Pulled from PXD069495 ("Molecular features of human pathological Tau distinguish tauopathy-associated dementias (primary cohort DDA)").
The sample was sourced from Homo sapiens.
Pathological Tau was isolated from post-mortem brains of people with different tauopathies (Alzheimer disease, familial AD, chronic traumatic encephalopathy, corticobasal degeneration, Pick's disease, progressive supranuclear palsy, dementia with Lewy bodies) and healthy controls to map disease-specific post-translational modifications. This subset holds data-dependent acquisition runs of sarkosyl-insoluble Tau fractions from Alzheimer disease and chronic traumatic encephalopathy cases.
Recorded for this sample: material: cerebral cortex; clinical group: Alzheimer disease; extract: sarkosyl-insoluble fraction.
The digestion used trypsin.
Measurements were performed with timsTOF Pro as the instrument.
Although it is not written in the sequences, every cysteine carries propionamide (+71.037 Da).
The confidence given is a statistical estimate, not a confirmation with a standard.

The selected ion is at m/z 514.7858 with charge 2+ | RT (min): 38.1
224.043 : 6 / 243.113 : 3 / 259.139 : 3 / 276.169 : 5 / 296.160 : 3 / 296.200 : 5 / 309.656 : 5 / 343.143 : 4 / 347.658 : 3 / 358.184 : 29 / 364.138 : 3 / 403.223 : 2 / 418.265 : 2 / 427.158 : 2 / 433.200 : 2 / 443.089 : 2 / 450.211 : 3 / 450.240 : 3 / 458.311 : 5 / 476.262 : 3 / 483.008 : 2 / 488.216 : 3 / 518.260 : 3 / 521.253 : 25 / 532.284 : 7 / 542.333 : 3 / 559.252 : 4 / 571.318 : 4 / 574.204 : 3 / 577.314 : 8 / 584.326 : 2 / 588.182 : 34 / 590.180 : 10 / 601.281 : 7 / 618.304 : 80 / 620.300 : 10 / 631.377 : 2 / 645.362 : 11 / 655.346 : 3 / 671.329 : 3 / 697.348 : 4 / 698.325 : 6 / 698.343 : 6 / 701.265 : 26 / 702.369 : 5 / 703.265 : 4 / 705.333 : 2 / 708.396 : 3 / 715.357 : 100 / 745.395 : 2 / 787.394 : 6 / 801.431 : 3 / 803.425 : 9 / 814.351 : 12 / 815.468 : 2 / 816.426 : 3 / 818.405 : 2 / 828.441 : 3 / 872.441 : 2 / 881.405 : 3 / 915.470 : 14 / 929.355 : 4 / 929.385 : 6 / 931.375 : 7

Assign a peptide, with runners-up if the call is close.
LSLPPACTR (near certain)

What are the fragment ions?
{"y2-NH3": 259.139, "y2": 276.169, "b3-H2O": 296.200, "y5++": 309.656, "PAC internal": 343.143, "y6++": 358.184, "y3": 450.211, "y4": 521.253, "y5-NH3": 601.281, "y5": 618.304, "y6-H2O": 697.348, "y6-NH3": 698.325, "y6": 715.357, "y7": 828.441, "y8": 915.470}

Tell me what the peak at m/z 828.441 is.
m/z: 828.441 | Ion: y7 | Description: the last 7 residues (LPPACTR), charge 1+

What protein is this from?
Creatine kinase S-type, mitochondrial (CKMT2, P17540), residues 174 to 182; number of other genes with the same peptide: 1.